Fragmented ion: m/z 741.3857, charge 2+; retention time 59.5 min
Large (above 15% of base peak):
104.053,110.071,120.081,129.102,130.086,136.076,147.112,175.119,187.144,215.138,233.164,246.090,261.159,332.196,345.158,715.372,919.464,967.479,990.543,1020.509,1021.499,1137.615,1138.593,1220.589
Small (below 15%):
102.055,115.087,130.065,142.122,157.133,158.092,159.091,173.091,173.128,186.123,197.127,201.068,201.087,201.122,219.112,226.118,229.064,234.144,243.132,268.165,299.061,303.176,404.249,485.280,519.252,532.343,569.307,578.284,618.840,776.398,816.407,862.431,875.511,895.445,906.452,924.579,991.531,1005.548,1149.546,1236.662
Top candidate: MNVFDTELKGLSK [confident, 99%]
Precursor mass error: -1.8 ppm
Backbone bonds with an ion: 8 of 12
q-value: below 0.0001
Neutral mass: 1480.757 Da
Assigned peaks: [(147.112, "y1"), (234.144, "y2"), (404.249, "y4"), (532.343, "y5"), (875.511, "y8"), (990.543, "y9"), (1137.615, "y10"), (569.307, "y10++"), (618.840, "y11++"), (246.090, "b2"), (345.158, "b3"), (129.102, "y1-H2O"), (130.086, "y1-NH3"), (229.064, "b2-NH3"), (102.055, "immonium E"), (104.053, "immonium M"), (120.081, "immonium F")]

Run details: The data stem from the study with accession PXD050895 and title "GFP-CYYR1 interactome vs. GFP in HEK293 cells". Taxon: Homo sapiens. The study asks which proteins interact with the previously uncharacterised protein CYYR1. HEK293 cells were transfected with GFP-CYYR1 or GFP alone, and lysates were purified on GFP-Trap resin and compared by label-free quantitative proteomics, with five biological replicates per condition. Conditions of this sample: strain: HEK293; material: cell lysate; extract: GFP-Trap affinity pull-down. The proteins underwent trypsin digestion. Instrument used: Q Exactive HF-X. Fragmentation used: HCD.